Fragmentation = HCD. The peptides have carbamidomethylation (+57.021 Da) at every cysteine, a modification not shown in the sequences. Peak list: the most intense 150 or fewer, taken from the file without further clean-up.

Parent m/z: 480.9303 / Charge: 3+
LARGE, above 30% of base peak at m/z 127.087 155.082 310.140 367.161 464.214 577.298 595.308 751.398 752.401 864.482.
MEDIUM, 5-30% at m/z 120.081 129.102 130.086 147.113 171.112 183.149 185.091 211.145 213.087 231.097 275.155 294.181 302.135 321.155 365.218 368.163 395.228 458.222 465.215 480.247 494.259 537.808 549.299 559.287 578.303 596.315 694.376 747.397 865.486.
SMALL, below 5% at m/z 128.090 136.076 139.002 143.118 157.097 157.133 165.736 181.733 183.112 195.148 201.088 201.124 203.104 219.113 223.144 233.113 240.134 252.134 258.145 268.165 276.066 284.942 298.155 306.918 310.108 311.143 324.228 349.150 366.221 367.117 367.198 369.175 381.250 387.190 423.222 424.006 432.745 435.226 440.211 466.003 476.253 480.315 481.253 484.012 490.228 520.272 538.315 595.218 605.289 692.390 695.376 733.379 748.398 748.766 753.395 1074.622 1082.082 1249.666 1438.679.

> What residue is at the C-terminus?
The residue is lysine (K).

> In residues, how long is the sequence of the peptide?
Residues: 14.

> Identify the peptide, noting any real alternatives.
GPPDPILGVTEAFK, 99%

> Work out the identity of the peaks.
120.081 -> F immonium, 127.087 -> a2, 128.090 -> a2 iso1, 129.102 -> y1-H2O, 130.086 -> y1-NH3, 143.118 -> int. LG-CO, 147.113 -> y1, 155.082 -> b2, 157.097 -> int. GV, 171.112 -> int. LG, 183.112 -> y3++, 183.149 -> int. PI-CO, 185.091 -> int. PD-CO, 201.088 -> int. EA, 201.124 -> int. VT, 203.104 -> int. TE-CO, 211.145 -> int. PI, 213.087 -> int. PD, 219.113 -> int. AF, 231.097 -> int. TE, 240.134 -> int. GVT-H2O, 252.134 -> b3, 258.145 -> int. GVT, 294.181 -> y2, 298.155 -> y5++, 302.135 -> int. TEA, 310.140 -> int. PPD, 311.143 -> int. PPD iso1, 324.228 -> int. PIL, 349.150 -> b4-H2O, 365.218 -> y3, 366.221 -> y3 iso1, 367.161 -> b4, 367.198 -> y7-H2O++, 368.163 -> b4 iso1, 381.250 -> int. PILG, 387.190 -> int. GVTE, 423.222 -> int. PDPI, 432.745 -> y8++, 464.214 -> b5, 465.215 -> b5 iso1, 476.253 -> y4-H2O, 480.315 -> int. PILGV, 494.259 -> y4, 537.808 -> y10++, 538.315 -> y10++ iso1, 549.299 -> a6, 559.287 -> b6-H2O, 577.298 -> b6, 578.303 -> b6 iso1, 595.308 -> y5, 596.315 -> y5 iso1, 694.376 -> y6, 695.376 -> y6 iso1, 747.397 -> b8, 748.398 -> b8 iso1, 751.398 -> y7, 752.401 -> y7 iso1, 864.482 -> y8, 865.486 -> y8 iso1, 1074.622 -> y10